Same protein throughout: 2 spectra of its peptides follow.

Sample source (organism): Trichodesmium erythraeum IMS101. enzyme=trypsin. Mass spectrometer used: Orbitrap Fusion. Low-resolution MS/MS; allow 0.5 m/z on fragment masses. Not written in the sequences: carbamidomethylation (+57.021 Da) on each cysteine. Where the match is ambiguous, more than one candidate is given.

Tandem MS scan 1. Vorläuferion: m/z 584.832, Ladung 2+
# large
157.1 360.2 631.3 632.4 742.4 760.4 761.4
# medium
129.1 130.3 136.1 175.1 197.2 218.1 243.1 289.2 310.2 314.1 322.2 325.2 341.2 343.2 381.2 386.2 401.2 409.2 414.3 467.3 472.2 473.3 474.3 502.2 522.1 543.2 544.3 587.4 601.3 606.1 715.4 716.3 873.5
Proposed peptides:
1. [Gln->pyro-Glu]-QIAIESALAAAK - 0.99
Interpreted peaks:
129.1,y(1)-H2O
197.2,a(2)
218.1,y(2)
289.2,y(3)
343.2,y(4)-NH3
360.2,y(4)
381.2,a(4)
409.2,b(4)
473.3,y(5)
544.3,y(6)
631.3,y(7)
632.4,y(7) M+1
760.4,y(8)
761.4,y(8) M+1
873.5,y(9)

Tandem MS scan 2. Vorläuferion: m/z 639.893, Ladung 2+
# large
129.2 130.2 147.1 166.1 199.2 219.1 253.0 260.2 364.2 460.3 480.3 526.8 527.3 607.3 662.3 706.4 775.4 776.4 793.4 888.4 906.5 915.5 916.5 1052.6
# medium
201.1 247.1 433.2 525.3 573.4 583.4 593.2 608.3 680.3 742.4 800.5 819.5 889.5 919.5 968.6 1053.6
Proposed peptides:
1. IIHDQVLSILK - 0.99
Interpreted peaks:
129.2,y(1)-H2O
147.1,y(1)
199.2,a(2)
260.2,y(2)
364.2,b(3)
460.3,y(4)
526.8,y(9)++
573.4,y(5)
583.4,y(10)++
607.3,b(5)
706.4,b(6)
800.5,y(7)
819.5,b(7)
888.4,b(8)-H2O
906.5,b(8)
915.5,y(8)
916.5,y(8) M+1
1052.6,y(9)
1053.6,y(9) M+1

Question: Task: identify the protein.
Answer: 3'(2'),5'-bisphosphate nucleotidase (Tery_1792, Q114M3).

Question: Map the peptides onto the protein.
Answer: QIAIESALAAAK (8-19), IIHDQVLSILK (308-318).

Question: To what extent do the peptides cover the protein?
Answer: Of 323 residues, they cover 23 (7%).